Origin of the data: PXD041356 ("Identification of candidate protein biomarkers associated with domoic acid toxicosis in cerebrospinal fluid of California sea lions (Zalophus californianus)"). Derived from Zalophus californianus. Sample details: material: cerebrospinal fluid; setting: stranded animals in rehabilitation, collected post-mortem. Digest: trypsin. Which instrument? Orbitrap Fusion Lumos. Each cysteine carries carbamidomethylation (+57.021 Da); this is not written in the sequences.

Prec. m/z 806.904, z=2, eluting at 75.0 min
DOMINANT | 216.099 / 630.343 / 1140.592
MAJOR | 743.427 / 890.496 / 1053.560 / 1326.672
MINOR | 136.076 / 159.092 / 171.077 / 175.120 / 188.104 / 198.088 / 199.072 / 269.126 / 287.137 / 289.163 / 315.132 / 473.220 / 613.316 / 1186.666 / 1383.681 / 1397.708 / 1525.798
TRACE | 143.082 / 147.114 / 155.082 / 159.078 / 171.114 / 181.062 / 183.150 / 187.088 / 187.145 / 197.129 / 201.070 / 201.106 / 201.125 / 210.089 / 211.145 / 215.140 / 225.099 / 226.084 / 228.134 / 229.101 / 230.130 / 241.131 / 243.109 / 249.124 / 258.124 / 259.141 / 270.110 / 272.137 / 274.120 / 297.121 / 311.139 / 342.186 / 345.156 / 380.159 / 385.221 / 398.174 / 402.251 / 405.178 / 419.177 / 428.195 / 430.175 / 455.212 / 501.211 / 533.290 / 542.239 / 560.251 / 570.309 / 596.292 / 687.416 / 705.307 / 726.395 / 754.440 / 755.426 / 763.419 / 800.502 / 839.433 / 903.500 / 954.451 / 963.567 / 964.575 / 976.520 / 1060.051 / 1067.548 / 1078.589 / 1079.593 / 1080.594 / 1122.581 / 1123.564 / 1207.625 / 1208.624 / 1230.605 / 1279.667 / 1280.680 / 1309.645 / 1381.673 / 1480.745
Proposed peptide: NTAWSYFLPMLNR
How sure: 99%
Molecular formula: C75H109N19O19S
Calculated monoisotopic mass: 1611.7868 Da
Intensity explained: 80%
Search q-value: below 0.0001
Source protein: V-type proton ATPase subunit H (ATP6V1H, A0A6J2EBQ1)
Organism: Zalophus californianus
Neutral mass: 1611.793 Da
Residues whose order the peaks leave open: N1-T2
Marked peaks:
  175.120 y1
  289.163 y2
  402.251 y3
  533.290 y4
  630.343 y5
  743.427 y6
  890.496 y7
  1053.560 y8
  1140.592 y9
  1326.672 y10
  1397.708 y11
  216.099 b2
  287.137 b3
  473.220 b4
  560.251 b5
  272.137 y2-NH3
  385.221 y3-NH3
  613.316 y5-NH3
  726.395 y6-NH3
  1122.581 y9-H2O
  1123.564 y9-NH3
  1309.645 y10-NH3
  1480.745 y12-H2O
  198.088 b2-H2O
  199.072 b2-NH3
  269.126 b3-H2O
  270.110 b3-NH3
  542.239 b5-H2O
  705.307 b6-H2O
  188.104 a2
  259.141 a3
  183.150 int(LP-CO)
  201.106 int(PM-CO)
  211.145 int(LP)
  228.134 int(LN)
  229.101 int(PM)
  230.130 int(AW-CO)
  258.124 int(AW)
  274.120 int(WS)
  311.139 int(YF)
  342.186 int(LPM)
  345.156 int(AWS)
  398.174 int(SYF)
  136.076 immonium Y
  159.092 immonium W